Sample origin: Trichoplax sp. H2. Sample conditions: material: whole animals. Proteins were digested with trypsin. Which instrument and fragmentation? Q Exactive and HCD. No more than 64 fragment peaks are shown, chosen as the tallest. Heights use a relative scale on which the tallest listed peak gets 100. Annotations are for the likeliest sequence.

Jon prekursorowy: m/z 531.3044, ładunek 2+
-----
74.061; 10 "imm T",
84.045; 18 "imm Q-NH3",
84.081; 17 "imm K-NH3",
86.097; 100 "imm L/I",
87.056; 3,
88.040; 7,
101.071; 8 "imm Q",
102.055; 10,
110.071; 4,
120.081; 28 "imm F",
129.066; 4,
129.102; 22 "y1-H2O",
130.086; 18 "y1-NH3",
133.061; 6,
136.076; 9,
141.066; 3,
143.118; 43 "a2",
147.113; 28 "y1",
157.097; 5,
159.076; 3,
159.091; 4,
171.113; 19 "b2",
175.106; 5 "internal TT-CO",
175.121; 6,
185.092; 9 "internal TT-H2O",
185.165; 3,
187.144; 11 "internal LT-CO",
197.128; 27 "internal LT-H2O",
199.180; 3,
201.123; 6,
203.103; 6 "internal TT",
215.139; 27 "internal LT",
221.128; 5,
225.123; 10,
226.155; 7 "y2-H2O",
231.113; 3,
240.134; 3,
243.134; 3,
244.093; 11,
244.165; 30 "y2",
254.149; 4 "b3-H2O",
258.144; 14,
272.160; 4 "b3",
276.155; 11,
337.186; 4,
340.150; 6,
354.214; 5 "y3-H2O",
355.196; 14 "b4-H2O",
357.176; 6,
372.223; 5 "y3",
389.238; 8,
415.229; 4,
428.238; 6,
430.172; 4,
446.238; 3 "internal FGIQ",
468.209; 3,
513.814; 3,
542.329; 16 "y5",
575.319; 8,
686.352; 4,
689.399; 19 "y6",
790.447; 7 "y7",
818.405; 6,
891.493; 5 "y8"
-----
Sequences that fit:
* GLTTFGIQPK: 99%
Mods: none | Backbone bonds with an ion: 7 of 9 | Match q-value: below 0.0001 | Protein match: long-chain-fatty-acid--CoA ligase (TRIADDRAFT_36885, B3RIX4) | Location: 139-148 | Measured neutral mass: 1060.594 Da | Order taken from the database: G1-L2, G6-I7